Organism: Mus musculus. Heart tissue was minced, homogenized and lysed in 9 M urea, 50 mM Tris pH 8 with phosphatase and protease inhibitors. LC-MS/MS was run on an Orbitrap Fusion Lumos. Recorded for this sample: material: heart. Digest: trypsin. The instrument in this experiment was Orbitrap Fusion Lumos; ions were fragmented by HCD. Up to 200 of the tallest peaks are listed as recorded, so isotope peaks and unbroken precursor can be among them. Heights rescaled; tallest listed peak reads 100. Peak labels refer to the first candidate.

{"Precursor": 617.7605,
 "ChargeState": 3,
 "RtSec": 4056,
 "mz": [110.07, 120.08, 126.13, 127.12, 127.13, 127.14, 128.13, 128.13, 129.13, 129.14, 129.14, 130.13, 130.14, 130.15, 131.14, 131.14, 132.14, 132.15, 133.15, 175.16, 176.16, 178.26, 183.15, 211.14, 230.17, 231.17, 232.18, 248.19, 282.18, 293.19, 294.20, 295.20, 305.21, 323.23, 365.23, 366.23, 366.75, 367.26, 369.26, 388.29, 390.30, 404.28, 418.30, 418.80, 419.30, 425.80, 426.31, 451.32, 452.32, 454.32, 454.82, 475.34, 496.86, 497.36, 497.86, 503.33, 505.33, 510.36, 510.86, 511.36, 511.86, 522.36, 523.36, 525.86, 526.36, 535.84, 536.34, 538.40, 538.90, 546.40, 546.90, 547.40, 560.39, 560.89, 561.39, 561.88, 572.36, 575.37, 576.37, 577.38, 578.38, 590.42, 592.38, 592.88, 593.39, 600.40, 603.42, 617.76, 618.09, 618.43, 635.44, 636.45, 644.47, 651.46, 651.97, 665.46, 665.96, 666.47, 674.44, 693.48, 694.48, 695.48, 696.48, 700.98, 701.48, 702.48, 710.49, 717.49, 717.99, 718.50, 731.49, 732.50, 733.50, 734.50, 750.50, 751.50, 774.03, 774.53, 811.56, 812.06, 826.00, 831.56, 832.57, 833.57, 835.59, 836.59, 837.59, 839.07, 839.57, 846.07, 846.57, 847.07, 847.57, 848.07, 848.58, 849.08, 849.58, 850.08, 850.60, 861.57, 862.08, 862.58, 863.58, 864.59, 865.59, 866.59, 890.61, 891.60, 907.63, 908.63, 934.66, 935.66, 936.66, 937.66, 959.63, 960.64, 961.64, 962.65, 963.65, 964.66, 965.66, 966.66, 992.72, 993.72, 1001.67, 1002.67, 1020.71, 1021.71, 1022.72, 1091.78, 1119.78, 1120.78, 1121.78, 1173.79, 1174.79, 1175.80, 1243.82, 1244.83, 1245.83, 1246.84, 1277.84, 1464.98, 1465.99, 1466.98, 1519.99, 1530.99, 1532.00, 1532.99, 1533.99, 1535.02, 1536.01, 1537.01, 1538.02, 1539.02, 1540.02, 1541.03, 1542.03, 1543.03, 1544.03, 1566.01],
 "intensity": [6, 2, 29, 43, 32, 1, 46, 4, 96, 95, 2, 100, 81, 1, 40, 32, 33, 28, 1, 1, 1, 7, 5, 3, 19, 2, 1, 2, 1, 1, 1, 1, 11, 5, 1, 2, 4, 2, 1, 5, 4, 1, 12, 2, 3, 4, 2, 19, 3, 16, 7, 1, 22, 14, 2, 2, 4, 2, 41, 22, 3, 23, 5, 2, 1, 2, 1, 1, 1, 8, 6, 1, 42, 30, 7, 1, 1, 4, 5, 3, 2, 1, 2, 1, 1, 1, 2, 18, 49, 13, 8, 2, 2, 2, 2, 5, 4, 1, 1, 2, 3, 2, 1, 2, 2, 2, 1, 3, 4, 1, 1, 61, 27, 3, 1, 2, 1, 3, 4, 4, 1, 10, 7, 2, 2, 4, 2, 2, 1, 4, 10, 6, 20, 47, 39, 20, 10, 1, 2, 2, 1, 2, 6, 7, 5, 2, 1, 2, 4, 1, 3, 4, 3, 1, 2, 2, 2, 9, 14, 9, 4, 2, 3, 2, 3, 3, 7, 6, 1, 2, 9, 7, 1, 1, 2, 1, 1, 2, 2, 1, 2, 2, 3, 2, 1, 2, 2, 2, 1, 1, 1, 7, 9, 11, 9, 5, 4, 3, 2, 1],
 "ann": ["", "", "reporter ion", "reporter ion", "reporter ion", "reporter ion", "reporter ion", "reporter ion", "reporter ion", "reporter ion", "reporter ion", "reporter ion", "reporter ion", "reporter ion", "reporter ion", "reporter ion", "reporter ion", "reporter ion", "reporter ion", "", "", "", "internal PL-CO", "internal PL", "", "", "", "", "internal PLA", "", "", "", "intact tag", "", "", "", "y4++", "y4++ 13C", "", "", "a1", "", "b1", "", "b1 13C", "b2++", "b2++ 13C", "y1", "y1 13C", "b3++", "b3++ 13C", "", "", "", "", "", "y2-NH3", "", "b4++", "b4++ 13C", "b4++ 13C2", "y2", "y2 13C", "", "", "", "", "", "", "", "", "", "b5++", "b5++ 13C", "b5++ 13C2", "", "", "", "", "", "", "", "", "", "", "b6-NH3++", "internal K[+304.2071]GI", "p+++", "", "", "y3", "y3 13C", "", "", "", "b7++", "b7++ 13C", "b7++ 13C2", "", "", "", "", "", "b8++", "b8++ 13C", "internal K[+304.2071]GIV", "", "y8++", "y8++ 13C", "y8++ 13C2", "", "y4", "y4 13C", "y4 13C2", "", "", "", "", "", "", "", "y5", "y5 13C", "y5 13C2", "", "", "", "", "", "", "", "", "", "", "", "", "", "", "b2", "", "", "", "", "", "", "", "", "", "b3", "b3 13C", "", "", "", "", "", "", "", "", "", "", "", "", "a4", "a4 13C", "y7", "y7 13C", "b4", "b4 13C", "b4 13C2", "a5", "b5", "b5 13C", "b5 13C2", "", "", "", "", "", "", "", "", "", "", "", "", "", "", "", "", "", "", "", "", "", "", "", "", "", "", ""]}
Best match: [+304.2071]-LK[+304.2071]GIVPLAK[+304.2071] (99%)
Modified residues: a TMTpro tag on the N-terminus, a TMTpro tag on K2 and a TMTpro tag on K9 | Elemental formula: C69[13C]21H158N14[15N]6O19 | Calculated monoisotopic mass: 1850.2539 Da | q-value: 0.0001 | From protein: Protein disulfide-isomerase A3 (Pdia3, P27773) | Precursor neutral mass: 1850.260 Da